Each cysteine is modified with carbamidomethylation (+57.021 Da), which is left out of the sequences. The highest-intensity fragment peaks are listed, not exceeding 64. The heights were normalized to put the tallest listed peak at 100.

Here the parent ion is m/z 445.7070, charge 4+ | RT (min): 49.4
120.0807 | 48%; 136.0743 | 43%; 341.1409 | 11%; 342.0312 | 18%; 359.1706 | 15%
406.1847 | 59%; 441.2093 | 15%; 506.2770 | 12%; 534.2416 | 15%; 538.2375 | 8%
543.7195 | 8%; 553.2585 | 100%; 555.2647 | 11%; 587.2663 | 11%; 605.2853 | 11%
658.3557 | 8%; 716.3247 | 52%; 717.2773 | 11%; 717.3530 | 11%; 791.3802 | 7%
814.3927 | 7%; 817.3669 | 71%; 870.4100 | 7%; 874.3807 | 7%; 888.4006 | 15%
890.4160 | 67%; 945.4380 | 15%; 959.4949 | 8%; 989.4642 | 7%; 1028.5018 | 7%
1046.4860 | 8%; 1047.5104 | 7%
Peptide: MTSLTAADTATYFCAR
Match probability: 90%
Formula: C75H118N20O26S2
Theoretical neutral mass: 1778.7968 Da
Mass error: +1.2 ppm
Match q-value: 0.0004
Observed mass: 1778.799 Da
Peak assignments:
120.0807 | 48% imm(F); 136.0743 | 43% imm(Y); 341.1409 | 11% unassigned; 342.0312 | 18% unassigned; 359.1706 | 15% unassigned
406.1847 | 59% y3; 441.2093 | 15% precursor-H2O 4+; 506.2770 | 12% unassigned; 534.2416 | 15% unassigned; 538.2375 | 8% unassigned
543.7195 | 8% unassigned; 553.2585 | 100% y4; 555.2647 | 11% unassigned; 587.2663 | 11% unassigned; 605.2853 | 11% b6
658.3557 | 8% unassigned; 716.3247 | 52% y5; 717.2773 | 11% unassigned; 717.3530 | 11% unassigned; 791.3802 | 7% unassigned
814.3927 | 7% unassigned; 817.3669 | 71% y6; 870.4100 | 7% y7-H2O; 874.3807 | 7% b9-H2O; 888.4006 | 15% y7
890.4160 | 67% unassigned; 945.4380 | 15% b10-H2O; 959.4949 | 8% unassigned; 989.4642 | 7% y8; 1028.5018 | 7% unassigned
1046.4860 | 8% b11-H2O; 1047.5104 | 7% unassigned

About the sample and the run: Proteins were cut into peptides with trypsin.